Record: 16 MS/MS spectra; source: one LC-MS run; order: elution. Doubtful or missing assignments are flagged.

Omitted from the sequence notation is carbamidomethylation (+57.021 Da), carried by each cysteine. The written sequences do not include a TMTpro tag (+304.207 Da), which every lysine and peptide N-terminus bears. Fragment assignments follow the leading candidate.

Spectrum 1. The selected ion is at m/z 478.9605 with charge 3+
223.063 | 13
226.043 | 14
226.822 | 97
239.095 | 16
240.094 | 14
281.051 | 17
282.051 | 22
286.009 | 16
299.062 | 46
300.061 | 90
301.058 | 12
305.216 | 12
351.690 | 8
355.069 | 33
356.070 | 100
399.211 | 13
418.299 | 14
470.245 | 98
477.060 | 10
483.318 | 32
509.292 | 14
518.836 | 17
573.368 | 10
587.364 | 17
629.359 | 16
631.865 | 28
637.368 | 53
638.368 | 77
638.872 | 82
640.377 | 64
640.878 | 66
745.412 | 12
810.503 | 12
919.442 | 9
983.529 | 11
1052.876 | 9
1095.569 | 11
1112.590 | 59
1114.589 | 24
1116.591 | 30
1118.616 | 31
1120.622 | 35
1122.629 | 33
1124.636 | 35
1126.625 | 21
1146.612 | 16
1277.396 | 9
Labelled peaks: 399.211 y3 | 470.245 y4 | 509.292 y6 2+ | 418.299 b1 | 483.318 b3 2+ | 518.836 b4 2+ | 587.364 b5 2+ | 305.216 cleaved tag
First choice: IKDAHSR
Assignment confidence: 90%
Calculated monoisotopic mass: 1433.8600 Da
Intensity explained: 15%
Source protein: Transcriptional regulator, LysR family (oxyR, Q6MJZ8)
Neutral mass: 1433.860 Da
Order not shown by the fragments: K2-D3, S6-R7

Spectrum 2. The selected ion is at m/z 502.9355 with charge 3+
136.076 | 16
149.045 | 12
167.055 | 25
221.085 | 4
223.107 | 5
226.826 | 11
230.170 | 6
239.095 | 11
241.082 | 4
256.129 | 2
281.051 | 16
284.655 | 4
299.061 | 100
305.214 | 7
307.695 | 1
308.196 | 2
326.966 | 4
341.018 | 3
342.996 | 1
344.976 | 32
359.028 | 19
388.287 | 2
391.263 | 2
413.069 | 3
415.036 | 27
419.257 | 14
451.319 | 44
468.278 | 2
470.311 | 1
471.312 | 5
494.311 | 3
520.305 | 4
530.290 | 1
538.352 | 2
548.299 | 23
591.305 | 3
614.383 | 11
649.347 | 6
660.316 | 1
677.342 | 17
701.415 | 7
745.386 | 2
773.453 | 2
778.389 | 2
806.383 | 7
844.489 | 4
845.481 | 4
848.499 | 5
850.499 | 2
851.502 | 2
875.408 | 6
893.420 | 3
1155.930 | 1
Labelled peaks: 451.319 y1 | 614.383 y2 | 307.695 y2 2+ | 701.415 y3 | 419.257 b1 | 548.299 b2 | 677.342 b3 | 806.383 b4 | 893.420 b5 | 530.290 b2-H2O | 660.316 b3-NH3 | 875.408 b5-H2O | 391.263 a1 | 520.305 a2 | 649.347 a3 | 778.389 a4 | 136.076 imm(Y) | 305.214 cleaved tag
First choice: NEEESYK
Assignment confidence: 99%
Calculated monoisotopic mass: 1505.7859 Da
Intensity explained: 34%
Source protein: thymidine phosphorylase (pdp, Q6MGR7)
Neutral mass: 1505.785 Da
Order not shown by the fragments: none

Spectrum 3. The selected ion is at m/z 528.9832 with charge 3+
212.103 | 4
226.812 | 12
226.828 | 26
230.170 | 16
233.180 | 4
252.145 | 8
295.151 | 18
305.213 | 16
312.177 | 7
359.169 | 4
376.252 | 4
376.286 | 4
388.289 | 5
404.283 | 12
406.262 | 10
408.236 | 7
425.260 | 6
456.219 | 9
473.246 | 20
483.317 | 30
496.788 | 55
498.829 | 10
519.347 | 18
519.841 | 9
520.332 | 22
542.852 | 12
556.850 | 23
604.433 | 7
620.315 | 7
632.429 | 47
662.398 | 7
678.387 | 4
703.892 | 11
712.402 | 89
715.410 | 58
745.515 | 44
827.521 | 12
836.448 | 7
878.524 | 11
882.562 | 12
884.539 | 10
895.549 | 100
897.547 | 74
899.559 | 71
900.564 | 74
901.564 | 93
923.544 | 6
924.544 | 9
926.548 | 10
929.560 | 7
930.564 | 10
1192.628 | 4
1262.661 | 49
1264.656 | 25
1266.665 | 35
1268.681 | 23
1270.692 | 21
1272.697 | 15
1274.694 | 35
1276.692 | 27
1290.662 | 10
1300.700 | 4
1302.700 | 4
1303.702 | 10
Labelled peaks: 473.246 y4 | 620.315 y5 | 404.283 b1 | 483.317 b3 2+ | 556.850 b4 2+ | 662.398 b6 2+ | 359.169 y3-NH3 | 456.219 y4-NH3 | 376.286 a1 | 305.213 cleaved tag
First choice: VEKFPNSR
Assignment confidence: 90%
Calculated monoisotopic mass: 1583.9281 Da
Intensity explained: 9%
Source protein: Adventurous gliding motility protein U (agmU, Q6MMZ1)
Neutral mass: 1583.928 Da
Order not shown by the fragments: E2-K3, P5-N6, S7-R8

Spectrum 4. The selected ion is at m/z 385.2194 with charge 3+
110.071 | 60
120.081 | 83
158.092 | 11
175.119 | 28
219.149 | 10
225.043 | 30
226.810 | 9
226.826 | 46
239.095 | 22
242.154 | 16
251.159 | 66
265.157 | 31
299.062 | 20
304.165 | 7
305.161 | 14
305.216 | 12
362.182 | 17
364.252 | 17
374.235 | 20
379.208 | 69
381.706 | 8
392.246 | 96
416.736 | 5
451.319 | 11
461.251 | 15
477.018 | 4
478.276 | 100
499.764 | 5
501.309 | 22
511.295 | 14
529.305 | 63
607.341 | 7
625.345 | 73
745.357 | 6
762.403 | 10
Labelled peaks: 175.119 y1 | 379.208 y3 | 478.276 y4 | 625.345 y5 | 762.403 y6 | 381.706 y6 2+ | 392.246 b1 | 529.305 b2 | 265.157 b2 2+ | 416.736 b5 2+ | 158.092 y1-NH3 | 305.161 y2-NH3 | 362.182 y3-NH3 | 461.251 y4-NH3 | 511.295 b2-H2O | 364.252 a1 | 501.309 a2 | 304.165 int. FVG | 110.071 imm(H) | 120.081 imm(F) | 305.216 cleaved tag
First choice: SHFVGFR
Assignment confidence: 99%
Calculated monoisotopic mass: 1152.6365 Da
Intensity explained: 73%
Source protein: Peptidase C45 hydrolase domain-containing protein (Bd1988, Q6MLL9)
Neutral mass: 1152.636 Da
Order not shown by the fragments: none

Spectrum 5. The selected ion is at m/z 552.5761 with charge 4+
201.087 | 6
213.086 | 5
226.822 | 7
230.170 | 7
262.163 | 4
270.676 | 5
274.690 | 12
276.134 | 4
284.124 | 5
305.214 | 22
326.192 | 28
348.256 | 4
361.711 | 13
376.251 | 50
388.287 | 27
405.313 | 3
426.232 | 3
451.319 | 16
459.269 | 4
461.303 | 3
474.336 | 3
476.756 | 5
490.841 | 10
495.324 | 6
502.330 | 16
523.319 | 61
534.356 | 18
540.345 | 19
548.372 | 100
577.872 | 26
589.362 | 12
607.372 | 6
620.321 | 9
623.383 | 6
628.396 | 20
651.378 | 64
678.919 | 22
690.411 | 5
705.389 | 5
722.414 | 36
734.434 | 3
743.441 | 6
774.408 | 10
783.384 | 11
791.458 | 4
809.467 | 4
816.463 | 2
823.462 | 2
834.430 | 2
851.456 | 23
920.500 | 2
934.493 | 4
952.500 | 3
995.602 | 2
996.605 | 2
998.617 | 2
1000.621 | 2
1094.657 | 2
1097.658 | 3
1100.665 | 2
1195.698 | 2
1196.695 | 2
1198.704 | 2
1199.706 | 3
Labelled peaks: 451.319 y1 | 548.372 y2 | 274.690 y2 2+ | 490.841 y3 2+ | 534.356 y4 2+ | 577.872 y5 2+ | 628.396 y6 2+ | 678.919 y7 2+ | 743.441 y8 2+ | 376.251 b1 | 523.319 b2 | 651.378 b3 | 722.414 b4 | 851.456 b5 | 952.500 b6 | 734.434 y8-H2O 2+ | 705.389 b4-NH3 | 834.430 b5-NH3 | 934.493 b6-H2O | 348.256 a1 | 495.324 a2 | 623.383 a3 | 823.462 a5 | 201.087 int. AE | 276.134 int. FQ | 589.362 int. SSK-H2O | 607.372 int. SSK | 305.214 cleaved tag
First choice: AFQAETTSSKPK
Assignment confidence: 99%
Calculated monoisotopic mass: 2206.2779 Da
Intensity explained: 71%
Source protein: Leucine--tRNA ligase (leuS, Q6MQU3)
Neutral mass: 2206.275 Da
Order not shown by the fragments: none

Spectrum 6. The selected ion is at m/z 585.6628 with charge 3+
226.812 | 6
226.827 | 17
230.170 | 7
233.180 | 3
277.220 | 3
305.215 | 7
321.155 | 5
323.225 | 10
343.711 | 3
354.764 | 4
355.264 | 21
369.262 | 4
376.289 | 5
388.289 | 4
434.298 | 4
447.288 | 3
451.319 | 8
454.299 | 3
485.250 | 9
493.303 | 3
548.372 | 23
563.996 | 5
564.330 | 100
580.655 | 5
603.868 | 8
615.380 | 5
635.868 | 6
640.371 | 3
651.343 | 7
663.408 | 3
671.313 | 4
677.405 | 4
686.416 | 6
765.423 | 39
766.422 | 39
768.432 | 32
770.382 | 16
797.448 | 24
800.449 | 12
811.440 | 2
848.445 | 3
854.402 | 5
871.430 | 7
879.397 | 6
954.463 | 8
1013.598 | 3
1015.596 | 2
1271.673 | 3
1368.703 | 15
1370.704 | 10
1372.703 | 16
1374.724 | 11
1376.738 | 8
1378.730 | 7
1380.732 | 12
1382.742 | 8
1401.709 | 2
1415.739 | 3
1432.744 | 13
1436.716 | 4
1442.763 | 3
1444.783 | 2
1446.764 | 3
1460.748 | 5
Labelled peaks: 485.250 y3 | 671.313 y5 | 770.382 y6 | 871.430 y7 | 369.262 b1 2+ | 493.303 b3 2+ | 635.868 b6 2+ | 321.155 y2-NH3 | 854.402 y7-NH3 | 954.463 y8-CH4SO | 564.330 precursor-CH4SO 3+ | 305.215 cleaved tag
First choice: KM[Oxidation]TVGEFYR
Assignment confidence: 90%
Calculated monoisotopic mass: 1753.9682 Da
Intensity explained: 28%
Source protein: Uncharacterized protein (Bd2058, Q6MLF3)
Neutral mass: 1753.967 Da
Order not shown by the fragments: G5-E6, F7-R9

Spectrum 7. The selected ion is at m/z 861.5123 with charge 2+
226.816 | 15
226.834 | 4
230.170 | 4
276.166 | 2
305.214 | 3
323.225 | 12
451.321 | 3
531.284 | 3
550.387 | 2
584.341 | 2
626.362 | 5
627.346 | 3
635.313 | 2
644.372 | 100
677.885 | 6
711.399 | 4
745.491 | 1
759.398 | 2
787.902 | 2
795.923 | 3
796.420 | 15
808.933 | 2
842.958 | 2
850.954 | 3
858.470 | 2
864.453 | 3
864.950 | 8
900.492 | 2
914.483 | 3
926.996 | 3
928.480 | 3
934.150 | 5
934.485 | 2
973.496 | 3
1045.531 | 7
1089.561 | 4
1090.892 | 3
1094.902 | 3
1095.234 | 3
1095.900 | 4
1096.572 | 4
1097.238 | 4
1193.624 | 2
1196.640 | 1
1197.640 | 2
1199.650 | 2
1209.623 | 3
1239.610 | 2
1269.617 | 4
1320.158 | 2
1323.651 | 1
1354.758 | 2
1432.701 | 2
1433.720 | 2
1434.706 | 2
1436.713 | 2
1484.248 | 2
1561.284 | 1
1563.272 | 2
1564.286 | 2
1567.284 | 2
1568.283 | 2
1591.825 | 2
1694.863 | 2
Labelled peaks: 451.321 y1 | 550.387 y2 | 627.346 b10-H2O 2+ | 305.214 cleaved tag
First choice: AALEAGAHFVK
Assignment confidence: 55%
Neutral mass: 1721.010 Da

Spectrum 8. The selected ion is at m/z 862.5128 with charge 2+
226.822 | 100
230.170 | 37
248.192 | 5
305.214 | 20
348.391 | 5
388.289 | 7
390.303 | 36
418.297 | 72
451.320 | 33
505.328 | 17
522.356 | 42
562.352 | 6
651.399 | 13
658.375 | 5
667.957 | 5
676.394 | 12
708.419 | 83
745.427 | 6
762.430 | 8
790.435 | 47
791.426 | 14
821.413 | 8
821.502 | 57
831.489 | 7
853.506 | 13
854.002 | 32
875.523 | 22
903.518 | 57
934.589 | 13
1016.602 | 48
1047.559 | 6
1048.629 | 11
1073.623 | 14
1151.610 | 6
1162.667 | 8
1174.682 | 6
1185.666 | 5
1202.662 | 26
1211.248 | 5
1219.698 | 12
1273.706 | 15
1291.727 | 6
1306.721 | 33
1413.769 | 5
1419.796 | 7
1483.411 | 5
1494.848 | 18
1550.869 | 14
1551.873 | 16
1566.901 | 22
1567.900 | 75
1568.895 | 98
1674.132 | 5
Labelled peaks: 451.320 y1 | 522.356 y2 | 651.399 y3 | 708.419 y4 | 821.502 y5 | 934.589 y6 | 1048.629 y7 | 1162.667 y8 | 1219.698 y9 | 1306.721 y10 | 418.297 b1 | 505.328 b2 | 562.352 b3 | 676.394 b4 | 790.435 b5 | 903.518 b6 | 1016.602 b7 | 1073.623 b8 | 1202.662 b9 | 1273.706 b10 | 658.375 b4-H2O | 390.303 a1 | 875.523 a6 | 853.506 precursor-H2O 2+ | 854.002 precursor-NH3 2+ | 305.214 cleaved tag
First choice: ISGNNILGEAK
Assignment confidence: 99%
Calculated monoisotopic mass: 1723.0125 Da
Intensity explained: 60%
Source protein: Lipoprotein (Bd0998, Q6MP66)
Neutral mass: 1723.011 Da
Order not shown by the fragments: none

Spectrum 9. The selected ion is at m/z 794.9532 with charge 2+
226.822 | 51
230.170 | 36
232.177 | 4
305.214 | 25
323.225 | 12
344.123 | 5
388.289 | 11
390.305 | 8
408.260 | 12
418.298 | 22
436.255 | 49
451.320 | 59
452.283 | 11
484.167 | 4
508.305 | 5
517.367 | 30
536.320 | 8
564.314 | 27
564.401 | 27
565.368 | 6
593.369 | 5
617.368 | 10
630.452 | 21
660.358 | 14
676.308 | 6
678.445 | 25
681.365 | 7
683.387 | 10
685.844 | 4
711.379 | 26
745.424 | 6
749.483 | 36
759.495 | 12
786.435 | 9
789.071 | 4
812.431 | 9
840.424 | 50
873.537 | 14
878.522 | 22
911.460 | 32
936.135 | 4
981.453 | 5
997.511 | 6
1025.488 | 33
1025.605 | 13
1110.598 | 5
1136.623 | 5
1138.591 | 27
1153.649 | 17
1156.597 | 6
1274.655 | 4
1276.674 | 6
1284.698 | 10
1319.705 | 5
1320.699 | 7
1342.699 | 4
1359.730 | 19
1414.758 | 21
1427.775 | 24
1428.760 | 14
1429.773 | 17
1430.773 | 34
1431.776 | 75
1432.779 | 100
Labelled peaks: 451.320 y1 | 564.401 y2 | 678.445 y3 | 749.483 y4 | 878.522 y5 | 1025.605 y6 | 1153.649 y7 | 436.255 b1 | 564.314 b2 | 711.379 b3 | 840.424 b4 | 911.460 b5 | 1025.488 b6 | 1138.591 b7 | 1136.623 y7-NH3 | 408.260 a1 | 536.320 a2 | 683.387 a3 | 812.431 a4 | 997.511 a6 | 1110.598 a7 | 786.435 precursor-NH3 2+ | 305.214 cleaved tag
First choice: MQFEANLK
Assignment confidence: 99%
Calculated monoisotopic mass: 1587.8940 Da
Intensity explained: 44%
Source protein: Cell division protein DivIVA homologue (Bd0464, Q6MQK2)
Neutral mass: 1587.892 Da
Order not shown by the fragments: none

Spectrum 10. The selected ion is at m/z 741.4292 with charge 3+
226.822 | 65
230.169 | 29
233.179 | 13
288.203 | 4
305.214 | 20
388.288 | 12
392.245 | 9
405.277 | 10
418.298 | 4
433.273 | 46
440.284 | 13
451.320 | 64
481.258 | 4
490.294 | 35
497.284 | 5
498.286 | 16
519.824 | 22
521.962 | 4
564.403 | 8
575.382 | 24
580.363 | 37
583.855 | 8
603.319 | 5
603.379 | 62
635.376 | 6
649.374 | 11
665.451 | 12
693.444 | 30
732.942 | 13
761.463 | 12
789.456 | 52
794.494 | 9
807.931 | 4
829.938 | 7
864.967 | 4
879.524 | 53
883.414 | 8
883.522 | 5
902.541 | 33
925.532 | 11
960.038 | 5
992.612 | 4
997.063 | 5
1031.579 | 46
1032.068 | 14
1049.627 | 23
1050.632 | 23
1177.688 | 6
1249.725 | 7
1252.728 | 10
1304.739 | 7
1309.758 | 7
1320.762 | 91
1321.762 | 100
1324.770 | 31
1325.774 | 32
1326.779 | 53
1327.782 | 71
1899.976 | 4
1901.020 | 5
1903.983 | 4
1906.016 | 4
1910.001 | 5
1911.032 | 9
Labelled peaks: 451.320 y1 | 564.403 y2 | 665.451 y3 | 794.494 y4 | 925.532 y5 | 392.245 b1 | 519.824 b4 2+ | 583.855 b5 2+ | 649.374 b6 2+ | 829.938 b9 2+ | 305.214 cleaved tag
First choice: SVKDQMMETLK
Assignment confidence: 90%
Calculated monoisotopic mass: 2221.2632 Da
Intensity explained: 13%
Source protein: Putative phosphate regulon protein (Bd2761, Q6MJL4)
Neutral mass: 2221.266 Da
Order not shown by the fragments: V2-D4
Probably co-isolated: QGIWIEK (2+, m/z 741.45): 490.294 b2 | 580.363 y2 | 603.379 b3 | 693.444 y3 | 789.456 b4 | 879.524 y4 | 902.541 b5 | 992.612 y5 | 1031.579 b6 | 1049.627 y6

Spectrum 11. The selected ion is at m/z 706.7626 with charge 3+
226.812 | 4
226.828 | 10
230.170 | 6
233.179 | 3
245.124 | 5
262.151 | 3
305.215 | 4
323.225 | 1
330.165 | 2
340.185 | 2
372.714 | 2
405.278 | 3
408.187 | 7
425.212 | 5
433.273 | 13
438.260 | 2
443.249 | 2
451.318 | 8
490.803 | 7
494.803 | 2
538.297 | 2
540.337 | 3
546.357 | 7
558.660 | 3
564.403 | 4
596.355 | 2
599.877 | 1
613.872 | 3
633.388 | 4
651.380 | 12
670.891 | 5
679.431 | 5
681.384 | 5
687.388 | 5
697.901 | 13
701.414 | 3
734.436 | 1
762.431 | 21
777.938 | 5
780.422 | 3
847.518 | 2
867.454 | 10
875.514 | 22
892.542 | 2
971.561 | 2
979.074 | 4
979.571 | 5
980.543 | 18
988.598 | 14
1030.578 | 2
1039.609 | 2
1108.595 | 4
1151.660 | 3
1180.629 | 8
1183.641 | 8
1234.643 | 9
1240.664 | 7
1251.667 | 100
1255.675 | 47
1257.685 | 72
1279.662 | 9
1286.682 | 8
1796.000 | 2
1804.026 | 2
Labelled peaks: 451.318 y1 | 564.403 y2 | 679.431 y3 | 892.542 y5 | 1039.609 y6 | 490.803 b3 2+ | 540.337 b4 2+ | 613.872 b5 2+ | 670.891 b6 2+ | 777.938 b8 2+ | 875.514 y5-NH3 | 438.260 y5-NH3 2+ | 305.215 cleaved tag
First choice: KQDVFNVDLK
Assignment confidence: 90%
Calculated monoisotopic mass: 2117.2666 Da
Intensity explained: 13%
Source protein: Two-component response regulator (Bd2402, Q6MKI8)
Neutral mass: 2117.266 Da
Order not shown by the fragments: K1-D3
Probably co-isolated: QLSELIYSR (2+, m/z 706.91): 262.151 y2 | 425.212 y3 | 538.297 y4 | 546.357 b2 | 633.388 b3 | 651.380 y5 | 762.431 b4 | 780.422 y6 | 867.454 y7 | 980.543 y8 | 988.598 b6 | 1151.660 b7

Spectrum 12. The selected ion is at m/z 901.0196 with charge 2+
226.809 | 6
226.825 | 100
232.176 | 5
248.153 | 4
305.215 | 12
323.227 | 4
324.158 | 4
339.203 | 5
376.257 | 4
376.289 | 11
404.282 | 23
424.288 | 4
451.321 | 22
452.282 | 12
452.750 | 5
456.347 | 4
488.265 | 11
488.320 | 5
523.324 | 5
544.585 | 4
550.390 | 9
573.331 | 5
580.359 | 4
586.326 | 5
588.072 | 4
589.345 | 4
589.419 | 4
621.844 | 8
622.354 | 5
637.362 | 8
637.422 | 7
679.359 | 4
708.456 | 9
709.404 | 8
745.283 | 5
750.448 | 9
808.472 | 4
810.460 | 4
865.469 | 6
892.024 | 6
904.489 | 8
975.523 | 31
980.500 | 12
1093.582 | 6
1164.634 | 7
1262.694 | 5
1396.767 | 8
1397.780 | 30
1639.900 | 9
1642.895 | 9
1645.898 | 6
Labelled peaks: 451.321 y1 | 550.390 y2 | 637.422 y3 | 708.456 y4 | 452.282 b1 | 523.324 b2 | 637.362 b3 | 750.448 b4 | 865.469 b5 | 980.500 b6 | 1093.582 b7 | 1164.634 b8 | 424.288 a1 | 892.024 precursor-H2O 2+ | 305.215 cleaved tag
First choice: FANLDDLASVK
Assignment confidence: 99%
Calculated monoisotopic mass: 1800.0278 Da
Intensity explained: 27%
Source protein: Similar to cell wall-associated protein wapA (Bd0109, Q6MRH5)
Neutral mass: 1800.025 Da
Order not shown by the fragments: none

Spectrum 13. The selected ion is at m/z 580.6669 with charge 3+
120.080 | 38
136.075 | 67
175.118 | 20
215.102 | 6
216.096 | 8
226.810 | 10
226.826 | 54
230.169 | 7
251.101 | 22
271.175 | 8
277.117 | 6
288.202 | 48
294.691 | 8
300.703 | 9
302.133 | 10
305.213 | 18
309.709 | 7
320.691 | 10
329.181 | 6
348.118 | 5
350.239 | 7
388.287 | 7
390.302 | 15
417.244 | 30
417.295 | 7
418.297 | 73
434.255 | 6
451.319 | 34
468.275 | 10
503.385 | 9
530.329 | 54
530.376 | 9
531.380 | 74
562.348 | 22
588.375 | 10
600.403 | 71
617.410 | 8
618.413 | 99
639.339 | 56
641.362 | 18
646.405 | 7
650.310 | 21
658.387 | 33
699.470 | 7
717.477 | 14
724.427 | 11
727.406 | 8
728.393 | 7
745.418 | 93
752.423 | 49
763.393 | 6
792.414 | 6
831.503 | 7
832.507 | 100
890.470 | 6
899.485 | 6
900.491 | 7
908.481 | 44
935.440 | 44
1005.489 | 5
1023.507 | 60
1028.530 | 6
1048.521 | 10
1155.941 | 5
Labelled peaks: 175.118 y1 | 288.202 y2 | 417.244 y3 | 530.329 y4 | 658.387 y5 | 745.418 y6 | 908.481 y7 | 1023.507 y8 | 418.297 b1 | 531.380 b2 | 618.413 b3 | 717.477 b4 | 832.507 b5 | 271.175 y2-NH3 | 641.362 y5-NH3 | 320.691 y5-H2O 2+ | 727.406 y6-H2O | 728.393 y6-NH3 | 890.470 y7-H2O | 1005.489 y8-H2O | 600.403 b3-H2O | 699.470 b4-H2O | 390.302 a1 | 503.385 a2 | 215.102 int. VD | 216.096 int. SQ | 251.101 int. YS | 302.133 int. SVD | 329.181 int. SQI | 136.075 imm(Y) | 305.213 cleaved tag
First choice: LLSVDYSQIELR
Assignment confidence: 99%
Calculated monoisotopic mass: 1738.9790 Da
Intensity explained: 67%
Source protein: DNA polymerase I (polA, Q6MPP6)
Neutral mass: 1738.979 Da
Order not shown by the fragments: none

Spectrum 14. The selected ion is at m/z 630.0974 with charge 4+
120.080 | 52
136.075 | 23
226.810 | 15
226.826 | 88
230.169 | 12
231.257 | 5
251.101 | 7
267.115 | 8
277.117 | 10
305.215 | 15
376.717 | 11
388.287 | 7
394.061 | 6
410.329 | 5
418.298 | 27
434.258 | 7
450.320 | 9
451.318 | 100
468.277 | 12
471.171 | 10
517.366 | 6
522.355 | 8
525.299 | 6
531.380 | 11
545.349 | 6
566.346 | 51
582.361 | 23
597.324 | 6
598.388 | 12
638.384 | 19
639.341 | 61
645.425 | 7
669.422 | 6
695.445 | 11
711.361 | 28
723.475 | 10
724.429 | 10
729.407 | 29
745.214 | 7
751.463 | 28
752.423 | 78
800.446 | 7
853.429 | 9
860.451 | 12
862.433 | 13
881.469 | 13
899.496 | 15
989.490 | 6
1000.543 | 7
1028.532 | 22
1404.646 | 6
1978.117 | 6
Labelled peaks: 451.318 y1 | 582.361 y2 | 695.445 y3 | 468.277 y10 3+ | 434.258 b1 | 597.324 b2 | 711.361 b4 | 881.469 b6 | 1028.532 b7 | 862.433 b14 2+ | 853.429 b14-H2O 2+ | 1000.543 a7 | 120.080 imm(F) | 136.075 imm(Y) | 305.215 cleaved tag
First choice: EYGGLGFSALAHSEVIMK
Assignment confidence: 99%
Calculated monoisotopic mass: 2516.3594 Da
Intensity explained: 35%
Source protein: Acyl-coenzyme A dehydrogenase (Bd2174, Q6ML47)
Neutral mass: 2516.360 Da
Order not shown by the fragments: L5-G6, A9-E14

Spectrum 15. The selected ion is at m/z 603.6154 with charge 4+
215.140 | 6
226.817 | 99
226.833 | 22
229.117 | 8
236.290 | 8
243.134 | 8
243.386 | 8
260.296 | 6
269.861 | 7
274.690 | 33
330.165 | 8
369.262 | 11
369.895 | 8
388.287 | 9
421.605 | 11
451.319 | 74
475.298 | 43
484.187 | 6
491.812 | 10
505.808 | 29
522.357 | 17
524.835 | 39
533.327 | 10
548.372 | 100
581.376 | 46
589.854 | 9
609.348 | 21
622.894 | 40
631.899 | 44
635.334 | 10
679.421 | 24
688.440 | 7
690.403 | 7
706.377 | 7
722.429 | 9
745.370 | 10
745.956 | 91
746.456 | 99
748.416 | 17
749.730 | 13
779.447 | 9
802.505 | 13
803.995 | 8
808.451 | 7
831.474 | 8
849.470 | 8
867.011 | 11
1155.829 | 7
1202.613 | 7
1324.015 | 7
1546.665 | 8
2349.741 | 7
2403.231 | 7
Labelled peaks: 451.319 y1 | 548.372 y2 | 274.690 y2 2+ | 679.421 y3 | 808.451 y4 | 369.262 b1 2+ | 475.298 b3 2+ | 524.835 b4 2+ | 581.376 b5 2+ | 631.899 b6 2+ | 688.440 b7 2+ | 745.956 b8 2+ | 802.505 b9 2+ | 867.011 b10 2+ | 622.894 b6-H2O 2+ | 215.140 int. LT | 229.117 int. LD | 243.134 int. IE | 330.165 int. TLD | 746.456 b8 2+ isotope
First choice: KPDVLTLDIEMPK
Assignment confidence: 90%
Alternative assignments: KPDVITLDIEMPK (10%)
Calculated monoisotopic mass: 2410.4327 Da
Intensity explained: 62%
Neutral mass: 2410.432 Da
Order not shown by the fragments: P2-D3

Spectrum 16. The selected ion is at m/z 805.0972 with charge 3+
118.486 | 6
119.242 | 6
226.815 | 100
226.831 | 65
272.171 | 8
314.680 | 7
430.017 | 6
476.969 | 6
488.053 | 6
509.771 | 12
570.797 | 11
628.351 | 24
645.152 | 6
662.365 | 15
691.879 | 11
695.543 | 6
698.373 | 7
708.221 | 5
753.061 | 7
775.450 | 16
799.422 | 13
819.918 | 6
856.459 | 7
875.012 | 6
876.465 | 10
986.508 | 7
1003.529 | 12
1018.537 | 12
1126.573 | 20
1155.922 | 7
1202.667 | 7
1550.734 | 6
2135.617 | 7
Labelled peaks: 272.171 y2 | 628.351 y5 | 314.680 y5 2+ | 856.459 y7 | 1003.529 y8 | 570.797 y9 2+ | 698.373 y12 2+ | 819.918 y14 2+ | 876.465 y15 2+ | 662.365 b3 | 775.450 b4 | 1018.537 b6 | 986.508 y8-NH3 | 799.422 precursor-NH3 3+
First choice: LEDINELAAHFLDAERPR
Assignment confidence: 99%
Calculated monoisotopic mass: 2412.2722 Da
Intensity explained: 34%
Source protein: Transcriptional regulator (dctD, Q6MJ90)
Neutral mass: 2412.270 Da
Order not shown by the fragments: L1-D3, N5-E6, L7-A9, L12-D13, A14-R16, P17-R18

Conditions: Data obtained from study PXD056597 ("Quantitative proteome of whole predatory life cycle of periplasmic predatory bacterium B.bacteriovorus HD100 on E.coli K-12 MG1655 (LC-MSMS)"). Sampled organism(s): Bdellovibrio bacteriovorus HD100. The study measures the proteome of the predatory bacterium Bdellovibrio bacteriovorus HD100 across its whole predatory life cycle on Escherichia coli K-12 MG1655 prey, sampling from 15 min to 7 h after mixing, plus attack-phase predator and prey-only controls. Each biological replicate (five in total) was TMTpro 18-plex labelled with a pooled reference, then fractionated at high pH before LC-MS/MS. Conditions of this sample: strain: HD100 and K-12 MG1655; material: cell pellet; genotype: wild type; medium: Ca/HEPES buffer. Proteins were digested with trypsin. Instrument | Orbitrap Fusion Lumos.